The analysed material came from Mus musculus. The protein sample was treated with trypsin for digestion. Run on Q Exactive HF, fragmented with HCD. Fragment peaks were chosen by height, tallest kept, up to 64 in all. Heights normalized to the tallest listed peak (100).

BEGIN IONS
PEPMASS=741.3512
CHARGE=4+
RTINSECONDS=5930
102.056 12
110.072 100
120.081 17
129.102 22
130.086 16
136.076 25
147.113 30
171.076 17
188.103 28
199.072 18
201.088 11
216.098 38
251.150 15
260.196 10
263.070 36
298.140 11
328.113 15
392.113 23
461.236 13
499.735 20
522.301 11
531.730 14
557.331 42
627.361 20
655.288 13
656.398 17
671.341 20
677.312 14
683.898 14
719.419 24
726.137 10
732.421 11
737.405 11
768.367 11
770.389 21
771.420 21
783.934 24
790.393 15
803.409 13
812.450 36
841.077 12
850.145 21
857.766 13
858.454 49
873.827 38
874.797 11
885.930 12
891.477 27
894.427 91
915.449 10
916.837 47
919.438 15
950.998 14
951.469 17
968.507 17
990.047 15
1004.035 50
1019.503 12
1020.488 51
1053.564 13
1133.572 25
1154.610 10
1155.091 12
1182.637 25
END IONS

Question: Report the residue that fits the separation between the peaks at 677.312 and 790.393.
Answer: The distance between the peaks is 113.081, which fits the residue mass of leucine or isoleucine (L/I), 113.084.

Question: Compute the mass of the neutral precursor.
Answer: That works out to 2961.376 Da: (m/z − 1.00728) × 4.

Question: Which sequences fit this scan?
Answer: M(+15.99)DEYVASLHLPSFDAHLTELTDDQAK
Reliability: very strong

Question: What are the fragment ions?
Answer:
mz,ion
102.06,immonium E
110.07,immonium H
120.08,immonium F
129.10,y1-H2O
130.09,y1-NH3
136.08,immonium Y
147.11,y1
199.07,b2-CH4SO
251.15,LH internal
263.07,b2
328.11,b3-CH4SO
392.11,b3
461.24,y4
531.73,b9²⁺
655.29,PSFDAH internal
671.34,y12²⁺
677.31,y6
770.39,y21³⁺
790.39,y7
803.41,y22³⁺
857.77,y23³⁺
894.43,y16²⁺
919.44,y8
1019.50,y18²⁺
1020.49,y9
1133.57,y10
1155.09,y21²⁺
Likely interfering peptide: NTEAIGNEVTRLVRLDPGAVSDVPEAIK, charge 4, m/z 741.65; its peaks: b2 216.10, y2 260.20, y5 557.33, y6 656.40, y8 858.45, y12 1182.64